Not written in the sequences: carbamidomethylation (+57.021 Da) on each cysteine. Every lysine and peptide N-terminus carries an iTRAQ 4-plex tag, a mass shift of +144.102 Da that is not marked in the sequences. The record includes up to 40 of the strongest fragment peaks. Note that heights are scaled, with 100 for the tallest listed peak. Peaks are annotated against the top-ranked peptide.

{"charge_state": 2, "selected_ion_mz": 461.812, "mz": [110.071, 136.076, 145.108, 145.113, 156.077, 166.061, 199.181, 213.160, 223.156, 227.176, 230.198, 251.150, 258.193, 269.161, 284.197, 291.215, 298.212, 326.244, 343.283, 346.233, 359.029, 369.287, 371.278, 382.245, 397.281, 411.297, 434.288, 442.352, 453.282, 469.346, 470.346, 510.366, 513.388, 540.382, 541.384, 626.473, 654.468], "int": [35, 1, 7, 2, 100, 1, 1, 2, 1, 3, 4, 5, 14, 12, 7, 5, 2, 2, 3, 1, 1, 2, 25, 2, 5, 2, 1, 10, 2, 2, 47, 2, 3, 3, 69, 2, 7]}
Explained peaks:
- 156.077: y1+
- 541.384: b4+
- 470.346: b3+
- 110.071: imm(H)
- 371.278: b2+
- 258.193: b1+
- 269.161: y2+
- 442.352: a3+
- 654.468: b5+
- 284.197: internal LVA
- 145.108: tag ion
- 397.281: internal LVAL
- 251.150: y2-H2O+
- 230.198: a1+
- 343.283: a2+
- 513.388: a4+
- 227.176: internal LL
- 626.473: a5+
- 298.212: internal ALL
- 213.160: internal LV
- 453.282: y4+
- 382.245: y3+
- 199.181: internal LL-CO
Leading candidate: LLVALLH
Chance of being right: 0.99
Modifications: only the fixed ones | Formula: C42[13C]3H79N10[15N]O9 | Intensity explained: 93% | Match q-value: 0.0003

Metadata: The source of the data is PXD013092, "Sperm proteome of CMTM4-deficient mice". The sample material stems from Mus musculus. Sample conditions: material: sperm; itraq mix: Cmtm4 knockout and wild type. The peptides result from digestion with trypsin. Acquired on Q Exactive.